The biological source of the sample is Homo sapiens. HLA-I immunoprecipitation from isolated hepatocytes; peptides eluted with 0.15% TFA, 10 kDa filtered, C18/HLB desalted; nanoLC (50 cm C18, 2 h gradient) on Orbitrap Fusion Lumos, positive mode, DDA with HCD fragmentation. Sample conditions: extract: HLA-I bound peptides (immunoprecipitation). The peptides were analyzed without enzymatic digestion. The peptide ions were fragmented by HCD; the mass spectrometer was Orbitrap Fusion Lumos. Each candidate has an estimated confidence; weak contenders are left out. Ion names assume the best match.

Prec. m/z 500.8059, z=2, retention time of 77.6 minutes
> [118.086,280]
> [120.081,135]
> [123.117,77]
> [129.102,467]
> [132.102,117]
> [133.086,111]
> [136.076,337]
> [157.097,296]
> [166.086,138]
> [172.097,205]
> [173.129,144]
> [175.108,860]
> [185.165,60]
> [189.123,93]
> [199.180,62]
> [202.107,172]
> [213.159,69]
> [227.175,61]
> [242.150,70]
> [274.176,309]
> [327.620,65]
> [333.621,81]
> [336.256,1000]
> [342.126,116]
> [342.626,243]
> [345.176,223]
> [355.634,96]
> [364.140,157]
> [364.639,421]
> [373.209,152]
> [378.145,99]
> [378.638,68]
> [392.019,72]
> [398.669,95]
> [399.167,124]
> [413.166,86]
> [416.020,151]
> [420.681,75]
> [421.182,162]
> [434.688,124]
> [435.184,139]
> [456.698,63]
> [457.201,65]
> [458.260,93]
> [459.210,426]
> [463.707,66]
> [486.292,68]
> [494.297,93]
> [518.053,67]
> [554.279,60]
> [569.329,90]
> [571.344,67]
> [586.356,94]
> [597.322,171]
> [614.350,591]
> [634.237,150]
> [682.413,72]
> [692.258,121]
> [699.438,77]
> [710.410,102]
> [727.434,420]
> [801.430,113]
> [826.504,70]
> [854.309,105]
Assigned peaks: 175.108: y2; 614.350: b6; 727.434: b7; 274.176: y3; 157.097: y2-H2O; 118.086: y1; 597.322: b6-NH3; 373.209: int(LTSA); 710.410: b7-NH3; 586.356: y6; 569.329: y6-NH3; 699.438: a7; 826.504: b8; 486.292: b5; 199.180: a2; 227.175: b2
Proposed peptide: LLTSAQLVGV
How sure: 0.99
Elemental formula: C45H81N11O14 | Monoisotopic mass: 999.5964 Da | Share of listed intensity explained: 33% | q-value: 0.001